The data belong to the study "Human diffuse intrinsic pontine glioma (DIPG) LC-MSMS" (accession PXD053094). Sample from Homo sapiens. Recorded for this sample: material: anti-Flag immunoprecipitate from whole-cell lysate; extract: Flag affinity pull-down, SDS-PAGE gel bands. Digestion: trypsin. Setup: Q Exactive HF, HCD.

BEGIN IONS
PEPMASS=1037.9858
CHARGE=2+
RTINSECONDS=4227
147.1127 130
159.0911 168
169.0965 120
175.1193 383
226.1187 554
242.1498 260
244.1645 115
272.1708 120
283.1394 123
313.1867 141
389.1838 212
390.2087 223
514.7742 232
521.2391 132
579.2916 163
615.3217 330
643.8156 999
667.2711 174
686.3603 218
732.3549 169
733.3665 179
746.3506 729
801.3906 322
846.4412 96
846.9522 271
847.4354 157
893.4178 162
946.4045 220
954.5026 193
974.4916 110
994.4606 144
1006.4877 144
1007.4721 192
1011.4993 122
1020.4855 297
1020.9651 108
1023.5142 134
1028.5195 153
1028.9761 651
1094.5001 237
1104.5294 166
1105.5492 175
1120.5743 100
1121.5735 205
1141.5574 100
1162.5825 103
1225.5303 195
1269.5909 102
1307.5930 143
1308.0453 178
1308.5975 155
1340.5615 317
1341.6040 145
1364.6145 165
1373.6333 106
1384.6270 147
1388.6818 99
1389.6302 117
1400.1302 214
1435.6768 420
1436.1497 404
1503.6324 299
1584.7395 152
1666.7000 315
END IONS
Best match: ASWESLDEEWRAPQAGSR
Match probability: 90%
Chemical formula: C89H131N27O31; Mass error: +3.2 ppm; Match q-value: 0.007; Protein: Cdc42 effector protein 1 (CDC42EP1, Q00587); Precursor neutral mass: 2073.957 Da; Order not shown by the fragments: A1-E4, S5-D7, W10-R11, P13-Q14, A15-S17
Fragment annotation: 159.0911 imm W, 175.1193 y1, 390.2087 y4, 514.7742 y9(2+), 579.2916 y10(2+), 615.3217 y6, 643.8156 y11(2+), 686.3603 y7, 801.3906 y14(2+), 1011.4993 y9-17, 1028.9761 p-18(2+), 1269.5909 y11-17, 1384.6270 y12-17, 1584.7395 y14-17